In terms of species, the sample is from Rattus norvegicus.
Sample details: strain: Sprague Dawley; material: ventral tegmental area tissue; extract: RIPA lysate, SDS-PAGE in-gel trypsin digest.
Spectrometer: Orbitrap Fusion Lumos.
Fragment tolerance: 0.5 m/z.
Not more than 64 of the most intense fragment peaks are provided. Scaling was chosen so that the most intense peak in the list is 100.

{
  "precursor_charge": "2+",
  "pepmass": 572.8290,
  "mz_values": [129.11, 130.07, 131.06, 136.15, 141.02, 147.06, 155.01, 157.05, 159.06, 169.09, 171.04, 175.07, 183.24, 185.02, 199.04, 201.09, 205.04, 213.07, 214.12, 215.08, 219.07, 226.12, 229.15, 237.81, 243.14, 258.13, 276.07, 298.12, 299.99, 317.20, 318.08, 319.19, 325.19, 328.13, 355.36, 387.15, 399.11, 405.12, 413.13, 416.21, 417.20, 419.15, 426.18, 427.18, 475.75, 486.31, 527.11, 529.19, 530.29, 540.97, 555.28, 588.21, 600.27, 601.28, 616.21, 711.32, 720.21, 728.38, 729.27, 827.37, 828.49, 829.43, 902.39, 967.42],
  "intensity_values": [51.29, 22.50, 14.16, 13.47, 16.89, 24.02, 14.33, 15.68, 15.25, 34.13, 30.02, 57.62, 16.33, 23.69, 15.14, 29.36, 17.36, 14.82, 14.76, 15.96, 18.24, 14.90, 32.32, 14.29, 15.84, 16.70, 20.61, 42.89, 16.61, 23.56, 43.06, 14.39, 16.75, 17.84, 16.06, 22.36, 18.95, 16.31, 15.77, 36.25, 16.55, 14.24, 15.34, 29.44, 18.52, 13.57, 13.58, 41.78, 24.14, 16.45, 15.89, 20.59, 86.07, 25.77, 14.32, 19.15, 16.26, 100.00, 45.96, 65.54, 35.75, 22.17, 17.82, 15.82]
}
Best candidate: LGM[+15.9949]VQAIVAAR
Confidence: 0.99
Calculated monoisotopic mass: 1143.6434 Da; From protein: Laminin subunit beta-2 (Lamb2, P15800); Residues: 1241-1251; Neutral mass: 1143.643 Da
Peak labels: 157.05: y1-H2O, 171.04: b2, 175.07: y1, 317.20: y3, 318.08: b3, 399.11: b4-H2O or y4-NH3, 416.21: y4, 527.11: b5-H2O, 529.19: y5, 600.27: y6, 601.28: y6 13C, 616.21: b6, 711.32: b7-H2O or y7-NH3, 728.38: y7, 827.37: y8